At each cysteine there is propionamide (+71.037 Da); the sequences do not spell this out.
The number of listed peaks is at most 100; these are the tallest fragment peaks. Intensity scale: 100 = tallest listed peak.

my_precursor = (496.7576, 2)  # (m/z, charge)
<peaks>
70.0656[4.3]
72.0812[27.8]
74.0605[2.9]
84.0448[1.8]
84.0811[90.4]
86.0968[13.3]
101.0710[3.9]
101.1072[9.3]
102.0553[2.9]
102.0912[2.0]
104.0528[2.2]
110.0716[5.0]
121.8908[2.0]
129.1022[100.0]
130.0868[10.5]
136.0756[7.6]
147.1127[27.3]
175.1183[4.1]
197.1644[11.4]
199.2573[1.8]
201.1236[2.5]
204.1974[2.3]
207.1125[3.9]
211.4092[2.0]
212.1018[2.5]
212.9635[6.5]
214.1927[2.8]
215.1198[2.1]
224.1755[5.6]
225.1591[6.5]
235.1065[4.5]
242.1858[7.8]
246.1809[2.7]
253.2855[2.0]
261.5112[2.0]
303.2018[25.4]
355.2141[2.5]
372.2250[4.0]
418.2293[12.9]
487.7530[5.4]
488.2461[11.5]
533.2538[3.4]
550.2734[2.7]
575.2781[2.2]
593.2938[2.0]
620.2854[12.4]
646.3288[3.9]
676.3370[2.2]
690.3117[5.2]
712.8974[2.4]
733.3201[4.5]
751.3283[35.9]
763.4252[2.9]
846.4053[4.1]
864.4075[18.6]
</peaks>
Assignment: KLMSDN[+0.9840]GVK
Conf.: firm
Elemental formula: C41H73N11O15S
Calculated monoisotopic mass: 991.5008 Da
Mass error: -0.2 ppm
Cleavages seen: 8 of 8
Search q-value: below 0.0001
Neutral mass: 991.501 Da
Stretches of unproven order: none
Peaks accounted for: 72.0812 (immonium V), 84.0811 (immonium K-NH3), 86.0968 (immonium L/I), 101.1072 (a1), 104.0528 (immonium M), 129.1022 (y1-H2O), 130.0868 (y1-NH3), 147.1127 (y1), 214.1927 (a2), 224.1755 (b2-H2O), 225.1591 (b2-NH3), 242.1858 (b2), 246.1809 (y2), 303.2018 (y3), 355.2141 (b3-H2O), 418.2293 (y4), 487.7530 (p-H2O^2+), 488.2461 (p-NH3^2+), 533.2538 (y5), 620.2854 (y6), 690.3117 (b6), 733.3201 (y7-H2O), 751.3283 (y7), 846.4053 (b8), 864.4075 (y8)

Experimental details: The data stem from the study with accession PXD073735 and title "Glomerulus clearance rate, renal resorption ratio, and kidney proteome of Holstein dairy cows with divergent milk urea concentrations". Origin (species): Bos taurus. Kidney cortex and medulla powder was lysed, separated by SDS-PAGE, and each lane cut into 10 slices for in-gel trypsin digestion. Peptides were run on EASY-nLC 1200 C18 nanoLC with a Q Exactive HF Orbitrap; slice data merged per animal. The sample: strain: German Holstein; material: kidney cortex and medulla; medium: total mixed ration, 15% crude protein. The proteins underwent trypsin digestion. Spectra were acquired on Q Exactive HF.